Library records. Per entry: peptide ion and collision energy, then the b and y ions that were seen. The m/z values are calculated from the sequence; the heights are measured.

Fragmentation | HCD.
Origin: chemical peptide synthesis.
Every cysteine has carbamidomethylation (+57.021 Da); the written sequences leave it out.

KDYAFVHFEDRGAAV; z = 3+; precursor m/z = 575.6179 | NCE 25
118.086 10 y1
189.123 3 y2
244.129 6 b2
431.216 27 b7 2+
432.714 2 y8 2+
473.283 4 y5
501.244 23 y9 2+
504.751 9 b8 2+
550.778 7 y10 2+
569.272 3 b9 2+
588.310 4 y6
624.312 5 y11 2+
625.298 5 b5
659.831 11 y12 2+
717.353 17 y7
724.366 13 b6
741.362 35 y13 2+
768.865 3 b13 2+
798.876 100 y14 2+
804.384 12 b14 2+
864.421 31 y8
1001.480 7 y9

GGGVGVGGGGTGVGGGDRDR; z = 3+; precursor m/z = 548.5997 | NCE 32
172.072 5 b3
175.119 7 y1
271.140 4 b4
328.162 7 b5
427.230 2 b6
444.718 1 y9 2+
446.247 3 y3
523.752 2 y11 2+
552.263 5 y12 2+
580.774 15 y13 2+
609.284 100 y14 2+
658.819 20 y15 2+
687.329 81 y16 2+
732.338 2 y7
736.864 1 y17 2+
765.374 2 y18 2+

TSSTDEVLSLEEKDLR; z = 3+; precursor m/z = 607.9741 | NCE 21
189.087 25 b2
288.203 12 y2
495.267 4 y8 2+
551.809 4 y9 2+
601.343 5 y10 2+
665.864 5 y11 2+
723.378 14 y12 2+
767.860 6 b14 2+
773.902 16 y13 2+
789.410 1 y6
817.418 100 y14 2+
860.934 17 y15 2+
989.526 1 y8

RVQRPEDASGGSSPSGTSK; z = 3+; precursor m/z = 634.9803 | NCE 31
147.113 19 y1
234.145 30 y2
270.672 9 b4 2+
335.193 11 y3
383.720 10 b6 2+
392.214 14 y4
432.707 6 y10 2+
441.233 100 b7 2+
479.246 5 y5
576.299 18 y6
577.289 6 b11 2+
620.805 13 b12 2+
664.321 69 b13 2+
756.363 21 b15 2+
784.874 40 b16 2+
807.384 8 y9
835.398 42 b17 2+
864.406 11 y10
878.914 32 b18 2+
951.438 9 y11
1022.475 27 y12

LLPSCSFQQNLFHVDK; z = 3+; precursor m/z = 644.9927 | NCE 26
147.113 2 y1
227.175 14 b2
262.140 3 y2
361.208 3 y3
498.267 5 y4
638.328 1 y10 2+
645.336 27 y5
681.844 2 y11 2+
758.420 3 y6
761.859 9 y12 2+
805.391 9 b7
853.901 100 y14 2+
872.462 4 y7
1000.521 3 y8
1128.580 2 y9

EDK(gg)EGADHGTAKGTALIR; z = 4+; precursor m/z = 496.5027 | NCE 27
175.119 13 y1
236.666 2 y4 2+
245.077 10 b2
287.190 6 y5 2+
288.203 18 y2
315.700 4 y6 2+
375.556 46 y11 3+
379.748 11 y7 2+
401.287 40 y3
413.898 14 y12 3+
415.266 8 y8 2+
437.577 9 y13 3+
456.585 100 y14 3+
465.790 11 y9 2+
472.324 78 y4
487.215 16 b3
494.301 90 y10 2+
499.599 42 y15 3+
562.830 39 y11 2+
573.372 21 y5
580.311 45 y16 3+
603.631 3 b17 3+
613.258 3 b11 2+
616.257 5 b4
618.654 41 y17 3+
620.344 18 y12 2+
630.393 75 y6
655.862 7 y13 2+
677.305 6 b12 2+
684.373 38 y14 2+
748.894 18 y15 2+
758.488 4 y7
859.343 2 b7

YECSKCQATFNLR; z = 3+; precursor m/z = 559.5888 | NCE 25
175.119 1 y1
293.113 19 b2
325.685 3 y5 2+
402.246 4 y3
453.144 4 b3
478.684 4 b7 2+
505.248 2 y8 2+
514.202 3 b8 2+
549.314 11 y4
564.726 2 b9 2+
569.295 5 y9 2+
612.811 16 y10 2+
650.362 17 y5
692.827 100 y11 2+
721.399 9 y6
757.348 25 y12 2+
849.458 3 y7
1009.488 3 y8
1027.397 1 b8

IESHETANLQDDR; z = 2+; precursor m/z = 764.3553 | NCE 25
175.119 18 y1
243.134 5 b2
290.146 29 y2
405.173 3 y3
467.225 14 b4
533.231 5 y4
596.267 31 b5
599.776 37 y10 2+
643.292 100 y11 2+
646.315 5 y5
697.315 5 b6
707.813 18 y12 2+
760.358 18 y6
768.352 9 b7
831.396 20 y7
932.443 43 y8
995.479 4 b9
1061.486 35 y9
1198.545 10 y10
1238.565 16 b11
1285.577 10 y11
1353.592 5 b12

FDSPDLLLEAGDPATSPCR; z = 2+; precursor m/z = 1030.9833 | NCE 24
175.119 6 y1
263.103 3 b2
350.135 4 b3
432.202 30 y3
519.234 22 y4
562.214 3 b5
620.282 8 y5
675.298 16 b6
691.319 2 y6
788.383 100 b7
856.420 22 y16 2+
899.936 9 y17 2+
901.467 21 b8
903.399 14 y8
957.449 2 y18 2+
960.420 56 y9
1030.509 18 b9
1101.546 16 b10
1158.568 4 b11
1160.500 58 y11
1273.595 72 b12
1386.668 23 y13
1441.685 2 b14
1499.752 3 y14
1542.732 4 b15
1629.764 2 b16
1711.832 2 y16

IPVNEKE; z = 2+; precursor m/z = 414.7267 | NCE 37
148.060 46 y1
211.144 9 b2
276.155 100 y2
358.185 37 y6 2+
405.198 29 y3
519.241 79 y4
618.309 56 y5
715.362 32 y6

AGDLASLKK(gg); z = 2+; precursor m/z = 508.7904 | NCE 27
129.066 8 b2
244.093 63 b3
261.156 12 y1
357.177 17 b4
387.248 3 y6 2+
389.251 18 y2
428.214 14 b5
444.761 5 y7 2+
473.272 4 y8 2+
502.335 15 y3
515.246 3 b6
589.367 78 y4
660.404 100 y5
756.425 1 b8
773.488 17 y6
888.515 7 y7
945.536 5 y8

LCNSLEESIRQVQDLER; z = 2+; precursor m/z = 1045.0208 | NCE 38
175.119 79 y1
274.122 35 b2
304.162 11 y2
388.165 4 b3
417.246 100 y3
475.197 13 b4
532.273 12 y4
578.825 3 y9 2+
622.341 19 y10 2+
660.331 12 y5
686.863 20 y11 2+
759.400 12 y6
851.442 8 y14 2+
887.458 16 y7
1672.796 22 b14

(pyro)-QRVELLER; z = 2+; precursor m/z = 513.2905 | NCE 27
175.119 100 y1
268.140 52 b2
304.162 15 y2
417.246 28 y3
496.251 31 b4
530.330 44 y4
609.336 24 b5
659.372 21 y5
722.420 34 b6
758.441 63 y6
851.462 96 b7

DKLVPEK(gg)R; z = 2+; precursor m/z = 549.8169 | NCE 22
175.119 5 y1
244.129 16 b2
357.213 16 b3
417.257 6 y2
456.282 57 b4
492.303 13 y7 2+
643.352 100 y4
682.377 4 b6
742.421 35 y5
855.505 29 y6